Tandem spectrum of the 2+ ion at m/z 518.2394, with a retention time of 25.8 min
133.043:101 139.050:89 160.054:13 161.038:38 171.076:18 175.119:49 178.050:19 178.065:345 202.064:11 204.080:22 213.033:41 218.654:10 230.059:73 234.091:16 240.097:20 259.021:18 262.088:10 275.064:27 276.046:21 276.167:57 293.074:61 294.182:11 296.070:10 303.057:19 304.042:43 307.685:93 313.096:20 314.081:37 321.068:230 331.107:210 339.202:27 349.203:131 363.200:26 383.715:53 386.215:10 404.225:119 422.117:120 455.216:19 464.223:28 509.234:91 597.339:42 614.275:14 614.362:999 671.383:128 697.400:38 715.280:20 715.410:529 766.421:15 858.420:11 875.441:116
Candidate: C[+57.0215]C[+57.0215]TPLQTR
Estimated confidence: 0.99
Other possibilities: none
Modified residues: carbamidomethylation on C1 and carbamidomethylation on C2
Chemical formula: C40H70N14O14S2
Calculated mass: 1034.4637 Da
Intensity explained: 67%
Cleavages seen: 6 of 7
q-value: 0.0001
Taxon: Mus musculus
Residues whose order the peaks leave open: P4-L5
Peak annotations:
* 614.362 = y5
* 715.410 = y6
* 321.068 = b2
* 349.203 = y6-H2O++
* 422.117 = b3
* 404.225 = y3
* 875.441 = y7
* 133.043 = a1
* 307.685 = y5++
* 509.234 = precursor-H2O++
* 293.074 = a2
* 276.167 = y2
* 175.119 = y1
* 597.339 = y5-NH3
* 697.400 = y6-H2O
* 339.202 = internal PLQ
* 303.057 = b2-H2O
* 234.091 = internal C[+57.0215]T-CO
* 858.420 = y7-NH3
* 386.215 = y3-H2O
* 262.088 = internal C[+57.0215]T

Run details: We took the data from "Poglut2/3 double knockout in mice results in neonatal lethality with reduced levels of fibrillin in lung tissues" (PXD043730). Species: Mus musculus. Protease used: trypsin. The mass spectrometer used was Q Exactive, with HCD as the fragmentation method.